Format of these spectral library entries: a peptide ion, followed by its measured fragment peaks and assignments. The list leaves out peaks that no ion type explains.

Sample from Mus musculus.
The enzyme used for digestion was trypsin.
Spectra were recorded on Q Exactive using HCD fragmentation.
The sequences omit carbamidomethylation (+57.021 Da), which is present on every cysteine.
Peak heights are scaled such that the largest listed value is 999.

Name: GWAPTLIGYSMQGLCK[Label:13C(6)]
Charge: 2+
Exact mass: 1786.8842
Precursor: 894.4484
peak_mz	Relative	assignment
136.08	68	imm. Y
153.13	27	y1
171.11	118	int. IG
181.10	207	int. PT-H2O
199.11	231	int. PT
216.11	107	a2
244.11	514	b2
270.14	70	int. APT
294.18	264	int. PTL-H2O
312.19	272	int. PTL
313.16	256	y2
315.15	83	b3
383.23	25	int. APTL
425.28	82	int. PTLI
483.27	200	y4
594.30	85	y5-NH3
608.31	69	b6-H2O
611.33	74	y5
626.33	82	b6
645.36	30	int. PTLIGY
737.38	84	y13 2+
737.88	94	y13 2+ iso1
739.41	56	b7
742.37	109	y6
829.40	280	y7
992.46	194	y8
1049.48	999	y9
1162.57	421	y10
1275.65	185	y11
1376.70	103	y12
1473.75	298	y13
1475.74	81	b14
Match confidence: secure